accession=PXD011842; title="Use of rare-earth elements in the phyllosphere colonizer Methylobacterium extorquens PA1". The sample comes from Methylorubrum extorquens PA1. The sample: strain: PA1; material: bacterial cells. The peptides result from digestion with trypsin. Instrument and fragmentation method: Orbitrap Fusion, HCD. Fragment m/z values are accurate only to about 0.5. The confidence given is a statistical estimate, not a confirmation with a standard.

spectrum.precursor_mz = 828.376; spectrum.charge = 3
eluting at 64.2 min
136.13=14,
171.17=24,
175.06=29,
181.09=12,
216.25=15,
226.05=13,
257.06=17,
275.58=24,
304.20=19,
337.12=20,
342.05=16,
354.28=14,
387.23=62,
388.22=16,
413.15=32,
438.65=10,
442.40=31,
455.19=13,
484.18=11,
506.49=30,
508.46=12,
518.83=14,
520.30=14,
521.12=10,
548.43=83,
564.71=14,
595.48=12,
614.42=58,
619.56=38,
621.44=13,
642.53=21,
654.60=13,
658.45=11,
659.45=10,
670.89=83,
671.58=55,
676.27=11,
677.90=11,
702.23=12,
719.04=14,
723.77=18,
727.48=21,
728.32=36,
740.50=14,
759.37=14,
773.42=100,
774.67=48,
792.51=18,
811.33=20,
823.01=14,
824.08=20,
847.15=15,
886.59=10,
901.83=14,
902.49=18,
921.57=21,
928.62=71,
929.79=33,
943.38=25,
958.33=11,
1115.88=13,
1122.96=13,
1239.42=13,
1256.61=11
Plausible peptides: {"QGLGYGTDEYGDPTQQPQPFER": 0.99}
Chemical formula: C108H155N29O39
Theoretical neutral mass: 2482.1037 Da
Share of listed intensity explained: 32%
Bonds covered: 8 of 21
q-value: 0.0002
Observed mass: 2482.106 Da
Order taken from the database: Q1-E9, Y10-G11, P13-Q16, P19-F20
Labelled peaks: 175.06 = y1 | 304.20 = y2 | 548.43 = y4 | 676.27 = y5 | 773.42 = y6 | 387.23 = y6²⁺ | 614.42 = y10²⁺ | 671.58 = y11²⁺ | 921.57 = b9 | 1256.61 = b12 | 658.45 = y5-H2O | 719.04 = b14-H2O²⁺ | 136.13 = imm. Y